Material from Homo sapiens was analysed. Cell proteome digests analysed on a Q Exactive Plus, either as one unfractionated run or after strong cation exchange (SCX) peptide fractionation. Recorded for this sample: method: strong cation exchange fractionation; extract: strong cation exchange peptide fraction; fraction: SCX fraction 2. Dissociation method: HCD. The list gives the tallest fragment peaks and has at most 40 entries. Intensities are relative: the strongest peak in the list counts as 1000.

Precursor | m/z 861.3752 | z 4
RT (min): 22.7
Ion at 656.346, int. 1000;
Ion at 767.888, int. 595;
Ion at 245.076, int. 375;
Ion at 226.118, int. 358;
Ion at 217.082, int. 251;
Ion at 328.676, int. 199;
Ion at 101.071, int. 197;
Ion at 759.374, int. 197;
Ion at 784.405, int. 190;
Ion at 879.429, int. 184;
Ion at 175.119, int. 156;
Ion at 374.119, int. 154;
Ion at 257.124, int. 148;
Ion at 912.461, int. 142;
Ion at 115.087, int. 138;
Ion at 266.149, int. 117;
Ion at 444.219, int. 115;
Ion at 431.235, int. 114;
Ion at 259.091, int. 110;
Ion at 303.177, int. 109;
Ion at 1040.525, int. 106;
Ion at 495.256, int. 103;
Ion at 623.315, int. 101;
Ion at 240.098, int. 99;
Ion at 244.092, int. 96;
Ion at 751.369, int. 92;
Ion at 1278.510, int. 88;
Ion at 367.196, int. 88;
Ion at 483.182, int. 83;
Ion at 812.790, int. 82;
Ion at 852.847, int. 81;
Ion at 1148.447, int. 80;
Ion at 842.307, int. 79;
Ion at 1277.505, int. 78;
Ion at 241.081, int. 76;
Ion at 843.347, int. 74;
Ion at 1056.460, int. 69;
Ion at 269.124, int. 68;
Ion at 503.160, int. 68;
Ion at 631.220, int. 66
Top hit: DEEEGAGDEN(+0.98)GHGEQQPQPPATQQQQPQQQR [70%]; DEEEGAGDENGHGEQQ(+0.98)PQPPATQQQQPQQQR [10%]; DEEEGAGDENGHGEQ(+0.98)QPQPPATQQQQPQQQR [10%]; something else [10%]
Positional isomers that this scan does not fully resolve.
Source protein: Heterogeneous nuclear ribonucleoprotein U (HNRNPU, Q00839)
Location: 147-177
Measured neutral mass: 3441.472 Da
Peak labels (top candidate): 175.12 is y1, 303.18 is y2, 431.24 is y3, 656.35 is y5, 328.68 is y5 2+, 784.41 is y6, 912.46 is y7, 1040.53 is y8, 767.89 is y13 2+, 245.08 is b2, 374.12 is b3, 503.16 is b4, 631.22 is b6, 842.31 is b16 2+, 759.37 is y13-NH3 2+, 217.08 is a2, 226.12 is QP internal, 241.08 is EE-H2O internal, 244.09 is AGD internal, 257.12 is QQ internal, 259.09 is EE internal, 266.15 is PPA internal, 367.20 is PPAT internal, 495.26 is PPATQ internal, 623.32 is PPATQQ internal, 101.07 is immonium Q